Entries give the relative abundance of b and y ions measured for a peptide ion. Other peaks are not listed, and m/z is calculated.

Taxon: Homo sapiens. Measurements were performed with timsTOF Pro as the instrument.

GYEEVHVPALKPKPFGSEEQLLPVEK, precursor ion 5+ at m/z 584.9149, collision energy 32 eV
	276.155 = 5850 y2
	472.277 = 10000 y4
	479.177 = 2722 b4
	585.361 = 5239 y5
	586.314 = 3198 y10++
	698.445 = 3809 y6
	715.305 = 5103 b6
	814.373 = 1361 b7
	826.503 = 2856 y7
	1054.094 = 6665 y19++

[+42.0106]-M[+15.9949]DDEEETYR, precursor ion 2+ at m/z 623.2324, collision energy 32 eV
	305.080 = 3940 b2
	338.182 = 5210 y2
	420.107 = 7456 b3
	439.230 = 3999 y3
	549.150 = 5820 b4
	568.273 = 4849 y4
	697.315 = 10000 y5
	826.358 = 606 y6
	941.385 = 5029 y7
	1056.412 = 3030 y8

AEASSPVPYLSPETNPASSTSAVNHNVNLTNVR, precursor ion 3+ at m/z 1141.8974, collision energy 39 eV
	272.124 = 5469 b3
	359.156 = 9058 b4
	446.188 = 2307 b5
	543.241 = 4443 b6
	602.362 = 7690 y5
	640.347 = 10000 y11++
	642.309 = 6753 b7
	716.405 = 5044 y6
	902.425 = 3760 b9
	929.516 = 5640 y8
	940.982 = 5386 y18++
	1015.509 = 1965 b10
	1161.575 = 8374 y22++
	1205.091 = 6753 y23++
	1261.633 = 2136 y24++
	1391.691 = 5981 y26++
	1489.752 = 5898 y28++

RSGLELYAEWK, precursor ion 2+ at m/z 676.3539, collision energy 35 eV
	333.192 = 8271 y2
	414.246 = 4285 b4
	462.235 = 5864 y3
	533.272 = 7217 y4
	543.289 = 5864 b5
	656.373 = 6543 b6
	696.335 = 4661 y5
	809.419 = 2030 y6
	819.436 = 5337 b7
	890.473 = 7671 b8
	938.462 = 3308 y7
	1019.516 = 10000 b9
	1195.599 = 4512 y10
	1205.595 = 4360 b10

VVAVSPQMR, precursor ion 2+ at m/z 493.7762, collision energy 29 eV
	270.181 = 5635 b3
	434.218 = 2410 y3
	531.271 = 4500 y4
	618.303 = 7637 y5
	717.371 = 2181 y6
	788.408 = 10000 y7
	887.477 = 5181 y8

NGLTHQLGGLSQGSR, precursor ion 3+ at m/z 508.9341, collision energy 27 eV
	319.172 = 6455 y3
	447.231 = 5195 y4
	496.270 = 10000 b10++
	534.263 = 4883 y5
	651.321 = 4409 b6
	704.369 = 7793 y7
	705.876 = 8818 y14++
	761.390 = 6221 y8
	764.405 = 2520 b7
	821.426 = 6299 b8
	874.474 = 5591 y9
	878.448 = 6772 b9
	1002.533 = 4253 y10
	1078.564 = 3308 b11
	1139.592 = 4016 y11

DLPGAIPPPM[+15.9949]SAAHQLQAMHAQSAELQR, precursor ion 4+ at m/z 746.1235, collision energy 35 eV
	383.193 = 3486 b4
	454.230 = 2432 b5
	545.304 = 10000 y4
	567.314 = 1147 b6
	703.373 = 3486 y6
	741.878 = 4771 y13++
	902.469 = 917 y8
	1005.507 = 1422 b10
	1062.507 = 2568 y19++

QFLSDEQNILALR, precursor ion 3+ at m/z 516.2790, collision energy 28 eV
	359.240 = 10000 y3
	389.218 = 6123 b3
	472.324 = 9536 y4
	476.250 = 698 b4
	585.408 = 6587 y5
	591.277 = 6045 b5
	699.451 = 3643 y6
	720.320 = 6279 b6
	827.510 = 6201 y7
	848.378 = 3411 b7

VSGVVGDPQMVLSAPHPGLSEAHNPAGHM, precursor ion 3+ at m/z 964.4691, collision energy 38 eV
	287.117 = 4788 y2
	343.198 = 4468 b4
	442.266 = 5317 b5
	512.229 = 4788 y5
	614.314 = 4363 b7
	626.271 = 4255 y6
	1139.546 = 7661 y22++
	1225.571 = 10000 y24++

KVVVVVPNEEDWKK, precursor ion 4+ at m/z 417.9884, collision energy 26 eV
	327.239 = 10000 b3
	426.307 = 5000 b4
	461.287 = 3699 y3
	474.725 = 5835 y7++
	523.251 = 4114 y8++
	525.376 = 7241 b5
	576.314 = 2240 y4
	705.357 = 4011 y5
	834.399 = 2135 y6
	948.442 = 2344 y7

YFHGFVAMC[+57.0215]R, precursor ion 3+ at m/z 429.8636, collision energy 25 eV
	311.139 = 4512 b2
	335.150 = 3696 y2
	466.190 = 6143 y3
	477.221 = 3750 b8++
	489.226 = 2010 y8++
	505.219 = 6846 b4
	537.227 = 10000 y4
	636.296 = 4565 y5
	652.288 = 3533 b5
	783.364 = 3640 y6
	840.385 = 1467 y7

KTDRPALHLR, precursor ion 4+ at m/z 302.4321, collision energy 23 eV
	230.150 = 5186 b2
	251.143 = 8706 b4++
	288.203 = 8149 y2
	345.177 = 5835 b3
	425.262 = 8887 y3
	431.772 = 10000 y7++
	489.286 = 5928 y8++
	538.346 = 2778 y4
	609.383 = 5835 y5
	706.436 = 4353 y6

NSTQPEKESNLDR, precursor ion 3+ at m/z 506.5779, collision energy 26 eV
	303.130 = 6846 b3
	403.230 = 10000 y3
	517.273 = 7231 y4
	544.273 = 9155 y9++
	604.305 = 6309 y5
	658.826 = 8076 y11++
	702.342 = 7690 y12++
	733.348 = 5156 y6
	861.442 = 6538 y7
	914.421 = 1615 b8
	990.485 = 7002 y8
	1001.453 = 3770 b9
	1087.538 = 6079 y9